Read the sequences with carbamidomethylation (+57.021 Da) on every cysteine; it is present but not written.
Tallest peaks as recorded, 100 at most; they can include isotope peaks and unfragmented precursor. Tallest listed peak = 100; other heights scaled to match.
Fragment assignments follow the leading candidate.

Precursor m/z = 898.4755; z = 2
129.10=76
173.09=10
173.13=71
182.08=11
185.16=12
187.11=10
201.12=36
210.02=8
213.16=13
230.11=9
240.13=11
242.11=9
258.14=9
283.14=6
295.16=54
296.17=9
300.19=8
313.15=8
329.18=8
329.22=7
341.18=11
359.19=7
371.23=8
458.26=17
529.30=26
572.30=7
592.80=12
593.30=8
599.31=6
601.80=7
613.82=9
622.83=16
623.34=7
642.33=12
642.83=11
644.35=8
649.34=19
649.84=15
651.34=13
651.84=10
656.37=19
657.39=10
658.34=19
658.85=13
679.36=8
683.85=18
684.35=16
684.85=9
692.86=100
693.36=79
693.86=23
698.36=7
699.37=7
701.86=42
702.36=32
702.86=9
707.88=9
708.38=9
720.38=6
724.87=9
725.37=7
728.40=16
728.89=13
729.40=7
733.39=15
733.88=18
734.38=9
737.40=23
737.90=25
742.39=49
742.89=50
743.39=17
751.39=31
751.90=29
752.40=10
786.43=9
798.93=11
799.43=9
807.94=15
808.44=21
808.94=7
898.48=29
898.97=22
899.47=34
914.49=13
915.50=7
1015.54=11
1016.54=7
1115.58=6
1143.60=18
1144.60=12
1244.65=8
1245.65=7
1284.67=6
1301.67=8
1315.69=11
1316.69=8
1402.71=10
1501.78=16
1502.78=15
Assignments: 182.08 y1 | 295.16 y2 | 201.12 b2 | 329.22 b3 | 458.26 b4 | 529.30 b5 | 657.39 b6 | 786.43 b7 | 914.49 b8 | 1015.54 b9 | 1143.60 b11 | 572.30 b11^2 | 1244.65 b12 | 622.83 b12^2 | 1315.69 b13 | 658.34 b13^2 | 1402.71 b14 | 701.86 b14^2 | 1501.78 b15 | 751.39 b15^2 | 807.94 b16^2 | 613.82 b12-H2O^2 | 649.34 b13-H2O^2 | 692.86 b14-H2O^2 | 742.39 b15-H2O^2 | 798.93 b16-H2O^2 | 173.13 a2 | 173.09 internal-AT | 185.16 internal-VI-CO | 187.11 internal-SV | 213.16 internal-VI | 230.11 internal-QT | 240.13 internal-KE-H2O | 258.14 internal-KE | 300.19 internal-SVI | 329.18 internal-KEA | 359.19 internal-TASV | 371.23 internal-ASVI | 296.17 y2+i | 649.84 b13-H2O^2+i | 693.36 b14-H2O^2+i | 693.86 b14-H2O^2+2i | 702.36 b14^2+i | 702.86 b14^2+2i | 742.89 b15-H2O^2+i | 743.39 b15-H2O^2+2i | 751.90 b15^2+i | 752.40 b15^2+2i | 799.43 b16-H2O^2+i | 808.44 b16^2+i | 808.94 b16^2+2i | 915.50 b8+i | 1016.54 b9+i | 1144.60 b11+i | 1245.65 b12+i | 1316.69 b13+i | 1502.78 b15+i
Proposed peptide: TVKEAKEQTGATASVIY (confidence 99%)
Chemical formula: C78H130N20O28
Theoretical neutral mass: 1794.9363 Da
Share of listed intensity explained: 66%
Protein's organism: Homo sapiens
Order not shown by the fragments: T1-V2, G10-A11

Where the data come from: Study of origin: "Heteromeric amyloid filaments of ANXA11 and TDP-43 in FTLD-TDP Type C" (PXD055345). The sample analysed here came from Homo sapiens. Experimental condition: material: prefrontal cortex, sarkosyl-insoluble filament extract; clinical group: FTLD-TDP type C; extract: sarkosyl-insoluble, chymotrypsin digest; fraction: 2. Protein cleavage by chymotrypsin. Mass spectrometer Q Exactive Plus, fragmentation HCD.